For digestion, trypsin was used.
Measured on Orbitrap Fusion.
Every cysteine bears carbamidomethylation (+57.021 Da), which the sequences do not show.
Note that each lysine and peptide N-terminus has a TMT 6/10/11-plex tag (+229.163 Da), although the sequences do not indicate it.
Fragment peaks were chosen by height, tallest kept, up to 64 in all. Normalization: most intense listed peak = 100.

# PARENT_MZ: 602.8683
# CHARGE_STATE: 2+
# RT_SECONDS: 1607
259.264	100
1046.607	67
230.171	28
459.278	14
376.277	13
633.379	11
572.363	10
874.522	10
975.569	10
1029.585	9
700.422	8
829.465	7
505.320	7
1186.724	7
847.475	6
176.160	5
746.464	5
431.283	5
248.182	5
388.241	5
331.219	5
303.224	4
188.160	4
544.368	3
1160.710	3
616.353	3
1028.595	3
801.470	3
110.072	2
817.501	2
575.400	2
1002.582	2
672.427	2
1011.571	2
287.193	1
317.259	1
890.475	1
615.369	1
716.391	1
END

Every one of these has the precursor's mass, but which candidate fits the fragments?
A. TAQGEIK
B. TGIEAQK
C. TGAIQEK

Choice C (TGAIQEK). Per candidate, the matched b and y ions number 5 for A, 6 for B and 12 for C.

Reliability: secure, 99%
Peak assignments:
tag ion 230.17
a1 303.22
b1 331.22
y1 376.28
b2 388.24
a3 431.28
b3 459.28
y2 505.32
a4 544.37
b4 572.36
y3-H2O 615.37
y3-NH3 616.35
y3 633.38
a5 672.43
b5 700.42
y4 746.46
a6 801.47
y5 817.50
b6 829.47
y6 874.52